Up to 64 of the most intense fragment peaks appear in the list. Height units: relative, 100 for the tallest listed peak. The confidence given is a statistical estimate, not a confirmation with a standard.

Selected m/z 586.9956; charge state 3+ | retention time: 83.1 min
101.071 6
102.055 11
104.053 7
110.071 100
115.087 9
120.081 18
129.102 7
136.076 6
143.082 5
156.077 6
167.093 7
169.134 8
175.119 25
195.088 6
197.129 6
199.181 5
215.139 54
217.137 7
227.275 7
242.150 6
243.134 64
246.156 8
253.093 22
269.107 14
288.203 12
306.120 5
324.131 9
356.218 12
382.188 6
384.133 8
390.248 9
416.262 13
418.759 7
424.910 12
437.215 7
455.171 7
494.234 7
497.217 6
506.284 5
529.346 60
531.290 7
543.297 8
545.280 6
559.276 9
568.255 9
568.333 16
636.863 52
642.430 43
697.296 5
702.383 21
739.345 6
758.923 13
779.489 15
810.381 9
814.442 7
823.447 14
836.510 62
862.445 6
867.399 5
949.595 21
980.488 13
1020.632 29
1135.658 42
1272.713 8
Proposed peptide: IELMHDAIGHILQLR (0.99)
Modified residues: none | Chemical formula: C78H131N23O21S | Monoisotopic mass: 1757.9611 Da | Matched intensity: 84% | Bonds covered: 14 of 14 | Peptide ends: one end was not made by the enzyme | Residues whose order the peaks leave open: none
Fragment ions:
101.071,Q immonium
102.055,E immonium
104.053,M immonium
110.071,H immonium
167.093,internal GH-CO
175.119,y1
195.088,internal GH
215.139,a2
242.150,internal LQ
243.134,b2
253.093,internal HD
269.107,internal MH
288.203,y2
324.131,internal HDA
356.218,b3
382.188,internal LMH
384.133,internal MHD
390.248,y6²⁺
416.262,y3
418.759,y7²⁺
437.215,internal HDAI
455.171,internal MHDA
497.217,internal LMHD
506.284,y13³⁺
529.346,y4
559.276,b10²⁺
568.333,y10²⁺
636.863,y11²⁺
642.430,y5
702.383,y12²⁺
739.345,b6
758.923,y13²⁺
779.489,y6
810.381,b7
814.442,y14-H2O²⁺
823.447,y14²⁺
836.510,y7
949.595,y8
980.488,b9
1020.632,y9
1135.658,y10
1272.713,y11

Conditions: Cleavage enzyme: trypsin. Fragmentation | HCD.